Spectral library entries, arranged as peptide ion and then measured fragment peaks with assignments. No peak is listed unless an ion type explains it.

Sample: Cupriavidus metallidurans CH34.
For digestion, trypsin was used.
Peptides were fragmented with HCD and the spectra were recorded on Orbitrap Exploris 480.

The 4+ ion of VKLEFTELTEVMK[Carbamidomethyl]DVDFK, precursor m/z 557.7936
187.1437(8.73) [internal LT-CO]
197.1282(18.37) [internal LT-H2O]
203.1016(31.13) [internal TE-CO]
213.0869(7.95) [internal TE-H2O]
215.1387(31.20) [internal LT]
225.1230(6.40) [internal LE-H2O]
228.1701(9.77) [b2]
231.0957(46.85) [internal TE]
243.1345(23.16) [internal LE]
276.1717(7.51) [y2-H2O]
294.1809(100.00) [y2]
330.1671(10.37) [internal TEV]
371.2299(6.15) [internal KLE]
409.2103(13.15) [y3]
470.2339(9.27) [y7 2+]
470.3034(6.02) [b4]
508.2753(14.78) [y4]
515.2475(18.41) [internal K[Carbamidomethyl]DVD]
519.7702(9.62) [y8 2+]
520.2697(11.47) [y8 2+ M+1]
575.2825(8.86) [y9-H2O 2+]
584.2920(8.59) [y9 2+]
589.3733(5.63) [a5]
617.3662(10.61) [b5]
623.3007(17.30) [y5]
634.8139(30.49) [y10 2+]
691.3507(15.99) [y11 2+]
700.3975(7.68) [b6-H2O]
718.4175(6.30) [b6]
746.8708(6.99) [y12-H2O 2+]
747.3646(7.74) [y12-NH3 2+]
808.4218(26.66) [y6]
829.4445(7.42) [b7-H2O]
847.4516(14.60) [b7]
939.4596(41.04) [y7]
1038.5282(26.86) [y8]
1167.5634(10.12) [y9]
1268.6078(8.34) [y10]
Reliability: 90%

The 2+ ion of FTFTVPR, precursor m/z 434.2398
112.0866(1.40) [immonium R-NH3]
120.0807(100.00) [immonium F]
158.0932(2.55) [y1-NH3]
175.1190(9.71) [y1]
201.1223(1.27) [internal TV]
221.1282(35.42) [a2]
231.1125(10.39) [b2-H2O]
249.1235(10.03) [b2]
255.1448(22.39) [y2-NH3]
272.1719(14.76) [y2]
301.1770(1.41) [y5-H2O 2+]
332.1607(2.04) [internal TFT-H2O]
350.1713(1.32) [internal TFT]
354.2150(1.47) [y3-NH3]
371.2398(7.63) [y3]
472.2876(27.95) [y4]
601.3439(4.52) [y5-H2O]
619.3561(44.60) [y5]
702.3946(1.69) [y6-H2O]
720.4039(17.19) [y6]
Reliability: 99%

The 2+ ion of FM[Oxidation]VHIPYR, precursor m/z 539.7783
120.0806(100.00) [immonium F]
136.0756(40.14) [immonium Y]
158.0925(6.37) [y1-NH3]
175.1187(47.53) [y1]
209.1390(7.19) [internal VH-CO]
223.1548(13.28) [internal HI-CO]
231.1132(12.32) [b2-CH4SO]
237.1342(14.82) [internal VH]
251.1493(9.33) [internal HI]
295.1103(23.61) [b2]
343.1958(25.93) [y5 2+]
392.7259(8.84) [y6 2+]
394.1744(6.51) [b3]
418.2089(10.80) [y3-NH3]
435.2349(72.17) [y3]
466.2433(7.54) [y7 2+]
507.7799(17.77) [precursor-CH4SO 2+]
531.2430(9.45) [b4]
548.3177(41.72) [y4]
685.3767(51.66) [y5]
784.4446(34.42) [y6]
Reliability: 99%